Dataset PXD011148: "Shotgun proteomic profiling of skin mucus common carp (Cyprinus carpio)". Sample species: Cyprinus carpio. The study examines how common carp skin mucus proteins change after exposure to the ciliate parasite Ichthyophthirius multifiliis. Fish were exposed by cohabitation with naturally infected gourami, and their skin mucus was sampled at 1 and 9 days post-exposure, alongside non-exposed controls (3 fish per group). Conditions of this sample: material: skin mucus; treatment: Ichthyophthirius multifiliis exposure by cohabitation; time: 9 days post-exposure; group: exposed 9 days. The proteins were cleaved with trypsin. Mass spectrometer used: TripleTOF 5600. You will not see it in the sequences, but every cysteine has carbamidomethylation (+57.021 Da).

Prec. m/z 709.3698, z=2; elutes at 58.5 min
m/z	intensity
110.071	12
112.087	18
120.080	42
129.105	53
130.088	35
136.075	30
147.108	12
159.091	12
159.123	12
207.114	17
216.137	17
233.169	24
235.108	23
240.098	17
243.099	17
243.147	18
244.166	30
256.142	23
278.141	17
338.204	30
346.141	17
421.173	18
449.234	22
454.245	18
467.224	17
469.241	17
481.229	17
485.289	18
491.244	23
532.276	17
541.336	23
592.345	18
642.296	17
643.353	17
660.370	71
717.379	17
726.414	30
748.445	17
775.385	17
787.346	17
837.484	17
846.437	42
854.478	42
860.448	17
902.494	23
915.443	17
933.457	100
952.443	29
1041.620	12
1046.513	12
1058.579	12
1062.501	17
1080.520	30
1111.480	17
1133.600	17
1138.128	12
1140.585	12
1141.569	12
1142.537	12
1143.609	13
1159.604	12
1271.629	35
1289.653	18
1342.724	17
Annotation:
660.370 y5
775.385 y6
846.437 y7
933.457 y8
1080.520 y9
338.204 b3
643.353 b6
1271.629 b11
130.088 y1-NH3
915.443 y8-H2O
1062.501 y9-H2O
1289.653 y11-NH3
207.114 b2-H2O
421.173 int. FSAD
112.087 imm R-NH3
120.080 imm F
Possible peptides:
#1 (pyro)-QILFSADERIDK (confident)
PTMs: cyclisation to pyroglutamate on the N-terminus
Error: +0.1 ppm
Matched intensity: 37%
Bonds covered: 6 of 11
Observed mass: 1416.725 Da